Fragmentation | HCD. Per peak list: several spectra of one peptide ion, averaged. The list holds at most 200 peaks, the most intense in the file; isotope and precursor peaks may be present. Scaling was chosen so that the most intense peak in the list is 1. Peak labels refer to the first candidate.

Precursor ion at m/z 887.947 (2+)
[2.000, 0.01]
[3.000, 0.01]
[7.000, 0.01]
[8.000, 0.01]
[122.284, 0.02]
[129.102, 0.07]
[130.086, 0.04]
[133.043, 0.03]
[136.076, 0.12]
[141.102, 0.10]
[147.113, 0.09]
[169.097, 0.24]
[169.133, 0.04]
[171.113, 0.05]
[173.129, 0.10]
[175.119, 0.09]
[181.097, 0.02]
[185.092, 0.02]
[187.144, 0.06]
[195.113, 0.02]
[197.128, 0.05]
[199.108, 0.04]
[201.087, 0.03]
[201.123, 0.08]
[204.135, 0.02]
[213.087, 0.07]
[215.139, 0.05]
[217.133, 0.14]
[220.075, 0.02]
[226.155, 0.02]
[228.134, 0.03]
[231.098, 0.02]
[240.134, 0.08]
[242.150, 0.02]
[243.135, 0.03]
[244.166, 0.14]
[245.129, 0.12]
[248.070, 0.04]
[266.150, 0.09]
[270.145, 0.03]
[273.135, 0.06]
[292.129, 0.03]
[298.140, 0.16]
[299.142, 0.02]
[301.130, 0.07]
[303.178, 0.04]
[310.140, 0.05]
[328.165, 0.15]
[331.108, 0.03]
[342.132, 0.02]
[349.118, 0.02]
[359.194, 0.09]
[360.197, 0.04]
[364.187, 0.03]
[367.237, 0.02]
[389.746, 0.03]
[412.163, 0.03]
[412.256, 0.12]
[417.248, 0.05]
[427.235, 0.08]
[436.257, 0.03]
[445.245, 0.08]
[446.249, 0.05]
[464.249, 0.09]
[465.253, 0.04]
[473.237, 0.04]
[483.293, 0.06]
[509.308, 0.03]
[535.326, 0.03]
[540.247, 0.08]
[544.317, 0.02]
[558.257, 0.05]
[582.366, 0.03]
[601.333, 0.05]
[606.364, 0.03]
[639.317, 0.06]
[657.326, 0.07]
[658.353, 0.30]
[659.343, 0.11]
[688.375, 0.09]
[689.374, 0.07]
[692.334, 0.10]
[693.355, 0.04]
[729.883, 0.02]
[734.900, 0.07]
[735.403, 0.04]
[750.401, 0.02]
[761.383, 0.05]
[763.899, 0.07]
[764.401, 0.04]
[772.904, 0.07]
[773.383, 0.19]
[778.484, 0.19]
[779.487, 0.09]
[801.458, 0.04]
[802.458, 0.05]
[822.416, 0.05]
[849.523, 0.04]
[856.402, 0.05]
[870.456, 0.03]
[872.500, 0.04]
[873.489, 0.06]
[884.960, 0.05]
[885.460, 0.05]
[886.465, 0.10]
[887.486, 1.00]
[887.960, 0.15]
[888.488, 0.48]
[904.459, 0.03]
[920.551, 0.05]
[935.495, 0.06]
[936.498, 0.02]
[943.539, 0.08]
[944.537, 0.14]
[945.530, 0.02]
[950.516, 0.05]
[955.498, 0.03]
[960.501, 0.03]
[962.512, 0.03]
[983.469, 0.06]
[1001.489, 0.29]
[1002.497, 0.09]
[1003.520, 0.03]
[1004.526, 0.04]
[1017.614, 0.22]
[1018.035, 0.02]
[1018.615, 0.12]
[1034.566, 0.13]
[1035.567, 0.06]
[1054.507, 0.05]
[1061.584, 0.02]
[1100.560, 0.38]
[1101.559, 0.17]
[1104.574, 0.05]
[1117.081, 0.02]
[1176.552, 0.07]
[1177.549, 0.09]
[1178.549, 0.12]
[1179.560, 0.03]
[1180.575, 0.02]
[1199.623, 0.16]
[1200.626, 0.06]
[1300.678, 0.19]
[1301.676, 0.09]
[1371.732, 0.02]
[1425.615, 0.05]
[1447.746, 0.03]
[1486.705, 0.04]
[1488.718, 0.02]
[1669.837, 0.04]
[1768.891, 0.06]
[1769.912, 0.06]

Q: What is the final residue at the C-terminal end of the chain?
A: Lysine [K].

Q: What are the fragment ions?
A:
y1 +K: 147.113
y4 +GNV: 417.248
y6 +PS: 601.333
y7 +G: 658.353
y8 +D: 773.383
y10 +DI: 1001.489
y11 +V: 1100.560
y12 +V: 1199.623
y13 +T: 1300.678
y14 +F: 1447.746
y15²⁺ +P: 772.904
b2 +ET: 231.098
y1-H2O: 129.102
y1-NH3: 130.086
y10-H2O: 983.469
y15-H2O²⁺: 763.899
b2-H2O: 213.087
b3-H2O: 310.140
b5-H2O: 558.257
b6-H2O: 657.326
p²⁺: 887.960
internal PFTV: 445.245
internal PFTVV: 544.317
internal PFTVVD: 659.343
internal PFTV+i: 446.249
y15-H2O²⁺+i: 764.401
y10+i: 1002.497
y11+i: 1101.559
y12+i: 1200.626
y13+i: 1301.676

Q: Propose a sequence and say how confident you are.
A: ETPFTVVDIDGPSGNVK
Conf.: 99%

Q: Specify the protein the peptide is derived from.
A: Protein RacC (racC, P15033), residues 36 to 52.

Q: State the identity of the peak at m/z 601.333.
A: The peak at m/z 601.333 is y6: the last 6 residues (PSGNVK), charge 1+.

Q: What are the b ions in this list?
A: b2.